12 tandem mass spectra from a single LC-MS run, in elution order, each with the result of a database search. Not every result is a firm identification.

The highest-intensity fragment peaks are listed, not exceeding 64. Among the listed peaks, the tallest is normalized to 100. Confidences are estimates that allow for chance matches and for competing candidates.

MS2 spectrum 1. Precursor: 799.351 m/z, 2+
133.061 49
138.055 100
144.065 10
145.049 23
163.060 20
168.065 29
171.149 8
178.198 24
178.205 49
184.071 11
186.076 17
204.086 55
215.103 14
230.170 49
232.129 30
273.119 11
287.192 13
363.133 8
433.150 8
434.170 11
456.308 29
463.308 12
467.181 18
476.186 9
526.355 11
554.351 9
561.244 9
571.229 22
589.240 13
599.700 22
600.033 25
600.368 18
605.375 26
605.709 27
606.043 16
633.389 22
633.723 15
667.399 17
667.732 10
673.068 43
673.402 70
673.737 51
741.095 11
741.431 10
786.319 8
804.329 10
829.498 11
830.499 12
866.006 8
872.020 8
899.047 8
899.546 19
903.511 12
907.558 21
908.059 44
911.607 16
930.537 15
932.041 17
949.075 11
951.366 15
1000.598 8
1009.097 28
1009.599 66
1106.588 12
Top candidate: GSGAC[Carbamidomethyl]GVNTM[Oxidation]ASSAVVN, 0.90
Mods: carbamidomethylation on C5 and oxidation on M10
Share of listed intensity explained: 14%
Cleavages seen: 7 of 16
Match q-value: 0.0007
Order taken from the database: G1-A4, G6-V7, N8-T9, A11-V15
Peak annotations:
133.061 y1
184.071 b3-H2O
215.103 y2-NH3
232.129 y2
273.119 b4
433.150 b5
561.244 a7
571.229 b7-H2O
589.240 b7
786.319 b9-H2O
804.329 b9
951.366 b10

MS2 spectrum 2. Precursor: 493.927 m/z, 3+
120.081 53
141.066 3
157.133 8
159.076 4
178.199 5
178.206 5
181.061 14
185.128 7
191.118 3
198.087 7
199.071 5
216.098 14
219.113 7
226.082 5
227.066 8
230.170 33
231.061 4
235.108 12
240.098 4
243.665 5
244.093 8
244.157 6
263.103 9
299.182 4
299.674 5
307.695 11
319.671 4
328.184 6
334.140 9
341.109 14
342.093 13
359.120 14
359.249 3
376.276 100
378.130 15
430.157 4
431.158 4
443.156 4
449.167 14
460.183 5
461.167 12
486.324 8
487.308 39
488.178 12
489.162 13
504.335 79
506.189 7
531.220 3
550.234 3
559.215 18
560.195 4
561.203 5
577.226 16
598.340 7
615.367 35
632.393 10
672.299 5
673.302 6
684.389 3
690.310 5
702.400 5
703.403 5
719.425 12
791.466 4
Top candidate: QDDFALASQQK[TMT6plex], 0.99
Mods: a TMT 6/10/11-plex tag on K11
Share of listed intensity explained: 82%
Cleavages seen: 9 of 10
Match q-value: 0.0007
Order taken from the database: Q1-D2
Peak annotations:
120.081 F immonium
141.066 int(AS-H2O)
157.133 int(AL-CO)
159.076 int(AS)
185.128 int(AL)
191.118 int(FA-CO)
216.098 a2
219.113 int(FA)
226.082 b2-H2O
227.066 b2-NH3
230.170 cleaved tag
231.061 int(DD)
235.108 int(DF-CO)
244.093 b2
244.157 y2-NH3++
263.103 int(DF)
334.140 int(DFA)
341.109 b3-H2O
342.093 b3-NH3
359.120 b3
359.249 y1-NH3
376.276 y1
378.130 int(DDF)
449.167 int(DDFA)
486.324 y2-H2O
487.308 y2-NH3
488.178 b4-H2O
489.162 b4-NH3
504.335 y2
506.189 b4
559.215 b5-H2O
560.195 b5-NH3
577.226 b5
615.367 y3-NH3
632.393 y3
672.299 b6-H2O
690.310 b6
702.400 y4-NH3
719.425 y4

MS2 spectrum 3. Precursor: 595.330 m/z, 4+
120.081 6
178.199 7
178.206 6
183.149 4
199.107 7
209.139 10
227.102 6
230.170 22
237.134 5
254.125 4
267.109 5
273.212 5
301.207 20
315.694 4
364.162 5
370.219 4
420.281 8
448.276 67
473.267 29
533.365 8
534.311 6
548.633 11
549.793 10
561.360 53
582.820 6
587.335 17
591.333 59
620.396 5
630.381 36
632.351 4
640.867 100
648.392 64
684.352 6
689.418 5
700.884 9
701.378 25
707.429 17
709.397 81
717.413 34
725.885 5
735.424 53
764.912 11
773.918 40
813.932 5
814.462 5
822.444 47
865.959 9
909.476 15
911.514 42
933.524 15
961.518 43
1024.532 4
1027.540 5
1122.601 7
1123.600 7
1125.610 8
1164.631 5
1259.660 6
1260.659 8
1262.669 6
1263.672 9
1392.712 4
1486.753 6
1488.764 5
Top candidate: [TMT6plex]-AFLSSPEHVNRPINGN[Ammonia-loss]GK[TMT6plex], 0.65 or [TMT6plex]-AFLSSPEHVNRPIN[Ammonia-loss]GNGK[TMT6plex], 0.10
The peaks do not settle the modification site.
Peak annotations for the first candidate:
120.081 F immonium
199.107 int(PE-CO)
209.139 int(HV-CO)
227.102 int(PE)
230.170 cleaved tag
237.134 int(HV)
267.109 int(EH)
273.212 a1
301.207 b1
364.162 int(PEH)
370.219 int(VNR)
420.281 a2
448.276 b2
473.267 y11+++
533.365 a3
534.311 y8++
548.633 y13+++
549.793 b8++
561.360 b3
582.820 y9-NH3++
587.335 y4
591.333 y9++
620.396 a4
630.381 b4-H2O
632.351 y10-NH3++
640.867 y10++
648.392 b4
684.352 y5-NH3
700.884 y11-NH3++
701.378 y5
707.429 a5
709.397 y11++
717.413 b5-H2O
725.885 b11-NH3++
735.424 b5
764.912 y12-H2O++
773.918 y12++
813.932 y13-NH3++
814.462 y6
822.444 y13++
865.959 y14++
909.476 y15++
911.514 y7
933.524 a7
961.518 b7
1164.631 y9-NH3

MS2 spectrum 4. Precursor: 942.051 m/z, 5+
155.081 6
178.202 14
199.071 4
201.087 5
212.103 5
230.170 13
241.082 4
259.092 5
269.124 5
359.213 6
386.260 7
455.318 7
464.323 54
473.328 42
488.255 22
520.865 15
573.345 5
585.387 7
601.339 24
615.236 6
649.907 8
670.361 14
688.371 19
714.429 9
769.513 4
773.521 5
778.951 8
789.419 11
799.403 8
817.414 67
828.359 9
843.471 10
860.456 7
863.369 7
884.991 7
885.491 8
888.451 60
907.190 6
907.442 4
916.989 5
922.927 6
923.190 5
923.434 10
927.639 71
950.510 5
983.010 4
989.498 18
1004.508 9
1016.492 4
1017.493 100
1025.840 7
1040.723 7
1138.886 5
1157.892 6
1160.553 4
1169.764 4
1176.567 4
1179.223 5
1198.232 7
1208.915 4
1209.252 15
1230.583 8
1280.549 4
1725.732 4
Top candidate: [TMT6plex]-EEISEAEPGGGSSGDGRPPEESTQEMM[Oxidation]EEEEEIPK[TMT6plex]PK[TMT6plex] at M+1, 0.70 or [TMT6plex]-EEISEAEPGGGSSGDGRPPEESTQEM[Oxidation]MEEEEEIPK[TMT6plex]PK[TMT6plex] at M+1, 0.15
The peaks do not settle the modification site.
Peak annotations for the first candidate:
155.081 int(PG)
201.087 int(EA)
212.103 int(PGG)
230.170 cleaved tag
241.082 int(EE-H2O)
259.092 int(EE)
269.124 int(PGGG)
359.213 b1
455.318 y2-H2O
464.323 y4++
473.328 y2
488.255 b2
520.865 y5++
573.345 a3
585.387 y6++
601.339 b3
649.907 y7++
670.361 b4-H2O
688.371 b4
714.429 y8++
778.951 y9++
789.419 a5
799.403 b5-H2O
817.414 b5
843.471 y10++
860.456 a6
884.991 y11-CH4SO++
885.491 y11-CH4SO++ M+1
888.451 b6
916.989 y11++
922.927 b17++
923.434 b17++ M+1
927.639 y4
989.498 a7
1017.493 b7
1040.723 y5
1169.764 y6

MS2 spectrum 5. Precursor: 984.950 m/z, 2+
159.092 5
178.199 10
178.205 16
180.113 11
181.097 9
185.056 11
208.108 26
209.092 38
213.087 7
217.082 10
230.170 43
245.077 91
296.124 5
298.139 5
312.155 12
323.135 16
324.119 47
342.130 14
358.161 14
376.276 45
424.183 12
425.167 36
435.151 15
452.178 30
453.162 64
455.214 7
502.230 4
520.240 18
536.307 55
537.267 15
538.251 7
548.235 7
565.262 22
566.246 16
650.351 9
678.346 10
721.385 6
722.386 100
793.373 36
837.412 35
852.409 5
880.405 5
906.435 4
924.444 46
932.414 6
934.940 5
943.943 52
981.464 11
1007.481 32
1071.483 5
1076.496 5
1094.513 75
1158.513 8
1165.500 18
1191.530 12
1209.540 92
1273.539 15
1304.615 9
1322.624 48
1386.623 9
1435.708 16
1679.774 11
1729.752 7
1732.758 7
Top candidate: QPDELLDSM[Oxidation]SDWC[Carbamidomethyl]K[TMT6plex], 0.99
Mods: oxidation on M9, carbamidomethylation on C13 and a TMT 6/10/11-plex tag on K14
Share of listed intensity explained: 76%
Cleavages seen: 9 of 13
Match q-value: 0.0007
Order taken from the database: Q1-L5
Peak annotations:
159.092 W immonium
208.108 b2-H2O
209.092 b2-NH3
213.087 int(PD)
217.082 int(DE-CO)
230.170 cleaved tag
245.077 int(DE)
323.135 b3-H2O
324.119 b3-NH3
342.130 int(PDE)
358.161 int(DEL)
376.276 y1
452.178 b4-H2O
453.162 b4-NH3
455.214 int(PDEL)
536.307 y2
565.262 b5-H2O
566.246 b5-NH3
678.346 b6-H2O
722.386 y3
793.373 b7-H2O
837.412 y4
880.405 b8-H2O
906.435 y5-H2O
924.444 y5
1007.481 y6-CH4SO
1071.483 y6
1094.513 y7-CH4SO
1158.513 y7
1209.540 y8-CH4SO
1273.539 y8
1322.624 y9-CH4SO
1386.623 y9
1435.708 y10-CH4SO
1679.774 y12-CH4SO

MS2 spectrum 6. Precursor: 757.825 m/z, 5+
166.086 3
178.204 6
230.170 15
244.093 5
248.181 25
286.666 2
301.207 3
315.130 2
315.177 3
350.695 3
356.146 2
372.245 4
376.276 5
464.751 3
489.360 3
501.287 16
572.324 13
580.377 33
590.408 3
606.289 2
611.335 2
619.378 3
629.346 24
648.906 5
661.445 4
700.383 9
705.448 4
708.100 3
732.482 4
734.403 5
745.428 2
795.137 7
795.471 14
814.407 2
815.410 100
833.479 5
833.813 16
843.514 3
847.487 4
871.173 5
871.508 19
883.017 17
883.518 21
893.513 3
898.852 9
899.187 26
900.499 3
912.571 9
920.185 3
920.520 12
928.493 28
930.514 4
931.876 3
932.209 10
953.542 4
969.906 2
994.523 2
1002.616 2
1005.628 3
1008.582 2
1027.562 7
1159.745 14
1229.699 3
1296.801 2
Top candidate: [TMT6plex]-AAEAGADLVM[Oxidation]LDNFK[TMT6plex]PEELHPTAATLK[TMT6plex]AR at M+2, 0.80
Peak annotations:
230.170 cleaved tag
244.093 int(GAD)
301.207 b1
315.130 int(AGAD)
356.146 int(PEE)
372.245 b2
501.287 b3
572.324 b4
606.289 int(PEELH)
611.335 b5-H2O
619.378 int(NFK[TMT6plex])
629.346 b5
700.383 b6
734.403 int(DNFK[TMT6plex])
815.410 b7
833.479 y13++
900.499 a8
928.493 b8
1027.562 b9

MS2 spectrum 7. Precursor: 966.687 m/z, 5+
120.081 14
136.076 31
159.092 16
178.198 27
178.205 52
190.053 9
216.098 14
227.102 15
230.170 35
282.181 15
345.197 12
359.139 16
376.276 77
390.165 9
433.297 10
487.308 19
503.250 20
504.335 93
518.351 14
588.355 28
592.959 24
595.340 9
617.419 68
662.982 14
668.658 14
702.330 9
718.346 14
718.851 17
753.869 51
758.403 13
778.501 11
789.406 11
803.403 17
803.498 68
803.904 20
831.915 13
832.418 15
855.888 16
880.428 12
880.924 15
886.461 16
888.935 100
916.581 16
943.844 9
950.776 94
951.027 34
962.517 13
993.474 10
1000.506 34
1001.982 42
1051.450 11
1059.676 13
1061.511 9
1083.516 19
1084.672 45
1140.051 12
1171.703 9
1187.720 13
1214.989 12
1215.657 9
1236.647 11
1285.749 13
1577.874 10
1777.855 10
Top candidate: [TMT6plex]-DLHYQNPHSNAVGNPEYLNTAQPTC[Carbamidomethyl]LSSGFNSPALWIQK[TMT6plex] at M+2, 0.95
Mods: a TMT 6/10/11-plex tag on the N-terminus, carbamidomethylation on C25 and a TMT 6/10/11-plex tag on K39
Share of listed intensity explained: 70%
Cleavages seen: 21 of 38
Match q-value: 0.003
Order taken from the database: L2-H3, P7-N10, P15-E16, N19-F30, P33-A34
Peak annotations:
120.081 F immonium
136.076 Y immonium
159.092 W immonium
216.098 int(NT)
227.102 int(PE)
230.170 cleaved tag
282.181 int(PAL)
345.197 b1
359.139 int(PTC[Carbamidomethyl])
376.276 y1
390.165 int(PEY)
487.308 y2-NH3
503.250 int(PEYL)
504.335 y2
592.959 b14+++
595.340 b3
617.419 y3
718.346 b10++
718.851 b10++ M+1
753.869 b11++
758.403 b4
803.403 b12++
803.498 y4
803.904 b12++ M+1
831.915 b13++
832.418 b13++ M+1
880.428 b14-NH3++
880.924 b14-NH3++ M+1
886.461 b5
888.935 b14++
916.581 y5
993.474 b16-NH3++
1000.506 b6
1001.982 b16++
1083.516 b17++
1084.672 y7
1140.051 b18++
1171.703 y8
1285.749 y9

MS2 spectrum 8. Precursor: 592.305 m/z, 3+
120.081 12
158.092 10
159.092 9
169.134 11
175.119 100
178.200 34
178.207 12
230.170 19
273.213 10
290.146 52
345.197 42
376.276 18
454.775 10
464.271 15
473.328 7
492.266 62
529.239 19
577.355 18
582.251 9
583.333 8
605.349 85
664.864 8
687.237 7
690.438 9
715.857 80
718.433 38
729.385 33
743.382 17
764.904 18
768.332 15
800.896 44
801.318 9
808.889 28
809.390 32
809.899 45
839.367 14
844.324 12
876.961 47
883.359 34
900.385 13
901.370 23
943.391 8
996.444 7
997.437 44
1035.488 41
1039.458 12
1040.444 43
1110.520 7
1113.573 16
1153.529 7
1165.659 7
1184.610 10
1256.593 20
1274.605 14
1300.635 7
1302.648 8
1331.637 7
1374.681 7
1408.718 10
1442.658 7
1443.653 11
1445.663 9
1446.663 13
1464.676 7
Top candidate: no confident match

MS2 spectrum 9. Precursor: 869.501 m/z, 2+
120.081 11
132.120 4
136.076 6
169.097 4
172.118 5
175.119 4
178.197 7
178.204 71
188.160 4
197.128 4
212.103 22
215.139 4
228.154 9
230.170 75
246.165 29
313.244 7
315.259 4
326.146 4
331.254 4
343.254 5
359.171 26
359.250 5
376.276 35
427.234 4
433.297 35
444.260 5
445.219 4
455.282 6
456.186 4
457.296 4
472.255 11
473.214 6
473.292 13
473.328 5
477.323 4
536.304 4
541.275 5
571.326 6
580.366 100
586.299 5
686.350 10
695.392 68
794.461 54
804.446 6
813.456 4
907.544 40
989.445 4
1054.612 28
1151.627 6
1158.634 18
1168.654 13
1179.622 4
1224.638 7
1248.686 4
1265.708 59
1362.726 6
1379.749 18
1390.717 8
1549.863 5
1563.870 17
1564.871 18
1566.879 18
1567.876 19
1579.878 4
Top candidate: no peptide assigned

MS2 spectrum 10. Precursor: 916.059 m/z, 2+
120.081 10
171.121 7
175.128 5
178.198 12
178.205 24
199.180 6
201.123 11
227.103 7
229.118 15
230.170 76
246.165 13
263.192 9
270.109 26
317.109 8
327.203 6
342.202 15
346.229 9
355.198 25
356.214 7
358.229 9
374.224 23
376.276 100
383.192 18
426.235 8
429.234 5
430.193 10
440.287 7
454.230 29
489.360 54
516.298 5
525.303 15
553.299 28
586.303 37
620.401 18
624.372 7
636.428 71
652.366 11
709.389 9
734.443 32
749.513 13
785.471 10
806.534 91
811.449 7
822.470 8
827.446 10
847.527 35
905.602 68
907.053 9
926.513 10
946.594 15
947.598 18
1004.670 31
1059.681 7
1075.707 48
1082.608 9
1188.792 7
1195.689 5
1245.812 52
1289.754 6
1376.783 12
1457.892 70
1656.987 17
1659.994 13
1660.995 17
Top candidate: no peptide assigned

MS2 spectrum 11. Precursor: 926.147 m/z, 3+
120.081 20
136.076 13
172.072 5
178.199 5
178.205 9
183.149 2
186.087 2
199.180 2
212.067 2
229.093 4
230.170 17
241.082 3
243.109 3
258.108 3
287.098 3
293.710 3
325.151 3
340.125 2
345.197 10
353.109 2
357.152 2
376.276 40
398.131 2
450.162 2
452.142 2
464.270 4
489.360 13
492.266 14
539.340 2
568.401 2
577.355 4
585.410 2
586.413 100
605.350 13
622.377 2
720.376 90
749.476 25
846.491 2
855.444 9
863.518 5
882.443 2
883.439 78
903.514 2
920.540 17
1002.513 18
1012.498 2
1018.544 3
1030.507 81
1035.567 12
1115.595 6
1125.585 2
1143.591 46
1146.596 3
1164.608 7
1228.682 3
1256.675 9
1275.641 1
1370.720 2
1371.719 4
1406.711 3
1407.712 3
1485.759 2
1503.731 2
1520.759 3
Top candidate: [TMT6plex]-DFIDYFLINGGQEN[Deamidated]GNYPLK[TMT6plex], 0.99
Mods: a TMT 6/10/11-plex tag on the N-terminus, deamidation on N14 and a TMT 6/10/11-plex tag on K20
Share of listed intensity explained: 94%
Cleavages seen: 17 of 19
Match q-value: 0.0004
Order taken from the database: G10-Q12
Peak annotations:
120.081 F immonium
136.076 Y immonium
172.072 int(NG)
186.087 int(GQ)
229.093 int(NGG)
230.170 cleaved tag
243.109 int(GGQ)
258.108 int(QE)
287.098 int(N[Deamidated]GN)
293.710 y3++
345.197 b1
357.152 int(NGGQ)
376.276 y1
450.162 int(N[Deamidated]GNY)
464.270 a2
489.360 y2
492.266 b2
568.401 y3-H2O
577.355 a3
586.413 y3
605.350 b3
720.376 b4
749.476 y4
846.491 y5-NH3
855.444 a5
863.518 y5
883.439 b5
903.514 y6-NH3
920.540 y6
1002.513 a6
1012.498 b6-H2O
1018.544 y7-NH3
1030.507 b6
1035.567 y7
1115.595 a7
1125.585 b7-H2O
1143.591 b7
1146.596 y8-H2O
1164.608 y8
1228.682 a8
1256.675 b8
1275.641 y9-NH3
1370.720 b9
1371.719 b9 M+1
1406.711 y11
1407.712 y11 M+1
1503.731 y12-NH3
1520.759 y12

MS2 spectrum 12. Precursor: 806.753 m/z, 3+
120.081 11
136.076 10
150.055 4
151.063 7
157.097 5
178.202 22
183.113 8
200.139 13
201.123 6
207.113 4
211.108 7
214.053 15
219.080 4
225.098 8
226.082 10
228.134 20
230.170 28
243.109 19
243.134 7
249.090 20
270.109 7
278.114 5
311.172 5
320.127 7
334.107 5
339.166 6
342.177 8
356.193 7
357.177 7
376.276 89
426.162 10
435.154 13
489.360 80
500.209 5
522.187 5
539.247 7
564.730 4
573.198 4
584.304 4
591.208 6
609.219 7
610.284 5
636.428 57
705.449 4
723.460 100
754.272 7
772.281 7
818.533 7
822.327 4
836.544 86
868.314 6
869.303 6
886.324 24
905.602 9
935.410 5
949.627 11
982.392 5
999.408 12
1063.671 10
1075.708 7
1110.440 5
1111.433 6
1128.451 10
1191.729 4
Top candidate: TM[Oxidation]ADSSYNLEVQNILSFLK[TMT6plex], 0.99
Mods: oxidation on M2 and a TMT 6/10/11-plex tag on K19
Share of listed intensity explained: 83%
Cleavages seen: 17 of 18
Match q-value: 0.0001
Order taken from the database: T1-M2
Peak annotations:
120.081 F immonium
136.076 Y immonium
183.113 int(LS-H2O)
200.139 int(NL-CO)
201.123 int(LS)
219.080 int(M[Oxidation]A)
228.134 int(NL)
230.170 cleaved tag
243.109 int(QN)
243.134 int(LE)
249.090 b2
278.114 int(YN)
320.127 b3
334.107 int(M[Oxidation]AD)
339.166 int(NLE-H2O)
342.177 int(VQN)
356.193 int(QNI)
357.177 int(NLE)
376.276 y1
435.154 b4
489.360 y2
522.187 b5
591.208 b6-H2O
609.219 b6
636.428 y3
705.449 y4-H2O
723.460 y4
754.272 b7-H2O
772.281 b7
818.533 y5-H2O
822.327 b8-CH4SO
836.544 y5
868.314 b8-H2O
869.303 b8-NH3
886.324 b8
935.410 b9-CH4SO
949.627 y6
999.408 b9
1063.671 y7
1110.440 b10-H2O
1111.433 b10-NH3
1128.451 b10
1191.729 y8

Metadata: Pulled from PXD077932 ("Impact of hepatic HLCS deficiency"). Species: Mus musculus. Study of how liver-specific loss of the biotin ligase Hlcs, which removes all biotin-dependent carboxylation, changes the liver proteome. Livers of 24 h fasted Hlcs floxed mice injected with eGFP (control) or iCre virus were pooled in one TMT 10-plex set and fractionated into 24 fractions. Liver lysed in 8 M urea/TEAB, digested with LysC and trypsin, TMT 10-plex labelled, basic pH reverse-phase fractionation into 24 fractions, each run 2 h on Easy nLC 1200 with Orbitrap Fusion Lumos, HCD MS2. Experimental condition: run type: fraction series; material: liver; genotype: Hlcs floxed; time: 24 h fasted; tmt mix: eGFP-injected control and iCre-injected Hlcs liver knockout; fraction: 9. The sample was digested using trypsin. Fragmentation by HCD; spectra measured on Orbitrap Fusion Lumos.